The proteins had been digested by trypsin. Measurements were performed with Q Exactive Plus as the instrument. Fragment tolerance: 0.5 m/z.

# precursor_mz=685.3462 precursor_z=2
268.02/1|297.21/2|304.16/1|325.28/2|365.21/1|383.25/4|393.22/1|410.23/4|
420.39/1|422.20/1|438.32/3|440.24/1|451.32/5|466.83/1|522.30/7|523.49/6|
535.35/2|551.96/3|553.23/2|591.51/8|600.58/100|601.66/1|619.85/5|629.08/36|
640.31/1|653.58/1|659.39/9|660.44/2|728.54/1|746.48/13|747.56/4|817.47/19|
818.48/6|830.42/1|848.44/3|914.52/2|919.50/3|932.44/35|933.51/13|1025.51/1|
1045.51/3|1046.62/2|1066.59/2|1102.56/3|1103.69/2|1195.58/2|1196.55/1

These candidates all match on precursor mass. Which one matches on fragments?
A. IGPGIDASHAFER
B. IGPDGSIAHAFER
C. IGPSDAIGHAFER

A - IGPGIDASHAFER.

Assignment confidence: confident
Fragment annotation: 297.21: a4 | 304.16: y2 | 410.23: a5 | 438.32: b5 | 451.32: y3 | 522.30: y4 | 535.35: b6-H2O | 551.96: y10 2+ | 553.23: b6 | 591.51: y11-H2O 2+ | 600.58: y11 2+ | 619.85: y12-H2O 2+ | 629.08: y12 2+ | 659.39: y5 | 660.44: y5 13C | 746.48: y6 | 747.56: y6 13C | 817.47: y7 | 818.48: y7 13C | 830.42: b9-H2O | 848.44: b9 | 919.50: b10 | 932.44: y8 | 933.51: y8 13C | 1045.51: y9 | 1046.62: y9 13C | 1066.59: b11 | 1102.56: y10 | 1103.69: y10 13C | 1195.58: b12 | 1196.55: b12 13C